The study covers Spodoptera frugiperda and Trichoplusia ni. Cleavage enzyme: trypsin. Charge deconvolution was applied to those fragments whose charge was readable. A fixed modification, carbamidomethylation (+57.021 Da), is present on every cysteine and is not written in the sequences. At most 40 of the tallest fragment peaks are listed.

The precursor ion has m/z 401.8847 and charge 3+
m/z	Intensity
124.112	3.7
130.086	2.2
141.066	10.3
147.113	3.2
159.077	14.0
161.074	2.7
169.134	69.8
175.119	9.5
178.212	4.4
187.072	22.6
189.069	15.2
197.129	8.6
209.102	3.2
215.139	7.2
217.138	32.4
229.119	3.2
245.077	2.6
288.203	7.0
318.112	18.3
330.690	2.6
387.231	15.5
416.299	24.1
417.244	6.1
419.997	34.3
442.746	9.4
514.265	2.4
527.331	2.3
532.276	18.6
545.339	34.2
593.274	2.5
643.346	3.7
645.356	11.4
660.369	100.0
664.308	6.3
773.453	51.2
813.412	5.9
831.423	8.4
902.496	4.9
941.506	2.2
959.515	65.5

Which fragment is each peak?
- 147.11: y1+ +K
- 416.30: y3+ +LR
- 545.34: y4+ +E
- 660.37: y5+ +D
- 330.69: y5++
- 773.45: y6+ +I
- 387.23: y6++
- 902.50: y7+ +E
- 959.52: y8+ +G
- 130.09: y1-NH3+
- 527.33: y4-H2O+
- 643.35: y5-NH3+
- 442.75: y7-H2O++
- 941.51: y8-H2O+
- 217.14: a2+
- 159.08: int GE-CO
- 161.07: int MG-CO
- 187.07: int GE
- 189.07: int MG
- 229.12: int ID
- 245.08: int DE
- 318.11: int MGE
- 514.27: int DELR

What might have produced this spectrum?
  LMGEIDELRK - very strong, 99%

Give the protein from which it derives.
RNA-binding protein Luc7-like 2 isoform X1 (LOC126912548, A0A9R0E9U3, Spodoptera frugiperda), residues 155 to 164; the same sequence is also encoded elsewhere (other genes: 1).

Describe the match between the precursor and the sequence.
The computed m/z is 401.8849; the error is therefore -0.5 ppm.

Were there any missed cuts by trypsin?
The enzyme failed to cut after R9, giving a count of 1.

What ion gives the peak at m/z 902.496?
The peak at m/z 902.496 belongs to y7+, i.e. the last 7 residues (EIDELRK), charge 1+.